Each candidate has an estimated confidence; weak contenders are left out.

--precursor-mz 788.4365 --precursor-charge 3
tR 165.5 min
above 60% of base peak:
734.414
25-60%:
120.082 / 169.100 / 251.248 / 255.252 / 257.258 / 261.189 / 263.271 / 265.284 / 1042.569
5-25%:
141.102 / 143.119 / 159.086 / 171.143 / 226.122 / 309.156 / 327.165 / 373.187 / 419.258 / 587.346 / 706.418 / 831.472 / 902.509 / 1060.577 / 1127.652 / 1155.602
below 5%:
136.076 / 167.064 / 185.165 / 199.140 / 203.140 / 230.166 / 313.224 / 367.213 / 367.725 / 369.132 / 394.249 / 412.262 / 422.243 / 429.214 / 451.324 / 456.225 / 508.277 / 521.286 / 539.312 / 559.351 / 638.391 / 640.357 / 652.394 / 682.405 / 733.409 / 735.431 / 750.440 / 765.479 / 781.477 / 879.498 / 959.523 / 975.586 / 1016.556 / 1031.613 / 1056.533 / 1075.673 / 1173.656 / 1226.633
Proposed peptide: [+304.2071]-LYTVC[+57.0215]DVALC[+57.0215]VINSK[+304.2071] - 90%
Monoisotopic mass: 2362.2886 Da
Mass error: -0.4 ppm
Matched intensity: 7%
Bond coverage: 8 of 14
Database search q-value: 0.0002
Protein: PDS5 cohesin associated factor A (Pds5a, A0A8C2LFI0)
Location: 1074-1088
Taxon: Cricetulus griseus
Interpreted peaks: imm. Y 136.076 | y1 451.324 | y3 652.394 | b3 682.405 | y4 765.479 | b4 781.477 | b6 1056.533 | b7 1155.602 | b8 1226.633

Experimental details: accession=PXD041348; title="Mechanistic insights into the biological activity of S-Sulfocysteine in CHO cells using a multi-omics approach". Source species: Cricetulus griseus. The sample: run type: fraction series; strain: CHO-K1 GS; material: cells; extract: tryptic peptides, high pH reversed-phase fraction; fraction: fraction 4. Peptides were generated by digestion with trypsin. Source instrument: timsTOF Pro.